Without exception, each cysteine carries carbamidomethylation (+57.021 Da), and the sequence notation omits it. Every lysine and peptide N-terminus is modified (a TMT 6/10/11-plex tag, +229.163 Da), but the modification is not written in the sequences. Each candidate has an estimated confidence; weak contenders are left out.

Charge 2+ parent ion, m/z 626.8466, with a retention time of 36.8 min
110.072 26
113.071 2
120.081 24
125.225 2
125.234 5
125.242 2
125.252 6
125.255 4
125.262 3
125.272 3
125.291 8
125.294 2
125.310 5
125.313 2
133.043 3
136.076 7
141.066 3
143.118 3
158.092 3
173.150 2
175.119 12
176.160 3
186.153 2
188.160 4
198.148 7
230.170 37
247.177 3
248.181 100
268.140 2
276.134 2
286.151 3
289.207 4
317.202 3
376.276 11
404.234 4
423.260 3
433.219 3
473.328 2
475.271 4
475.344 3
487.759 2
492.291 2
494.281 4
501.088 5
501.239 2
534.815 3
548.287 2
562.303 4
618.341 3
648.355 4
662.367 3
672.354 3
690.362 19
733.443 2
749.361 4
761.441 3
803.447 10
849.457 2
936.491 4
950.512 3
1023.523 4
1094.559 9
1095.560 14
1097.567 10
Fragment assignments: [(230.170, "intact tag"), (120.081, "imm. F"), (690.362, "b5"), (175.119, "y1"), (803.447, "b6"), (562.303, "b4"), (936.491, "y8"), (404.234, "b2"), (289.207, "a1"), (475.271, "b3"), (317.202, "b1"), (158.092, "y1-NH3"), (662.367, "a5"), (950.512, "b7"), (433.219, "y3-NH3"), (672.354, "b5-H2O"), (286.151, "y2-NH3"), (849.457, "y7")]
Suggested sequence: SSASQIFQR (secure, 99%)
Molecular formula: C51[13C]4H90N15[15N]O17; Precursor mass error: +1.0 ppm; Explained intensity: 32%; Cleavages seen: 8 of 8; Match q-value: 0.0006

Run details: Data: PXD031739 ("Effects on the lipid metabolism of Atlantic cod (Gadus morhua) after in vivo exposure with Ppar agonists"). Sample species: Gadus morhua. Conditions of this sample: material: liver. Proteins were cut into peptides with trypsin. Instrument: Q Exactive; fragmentation: HCD.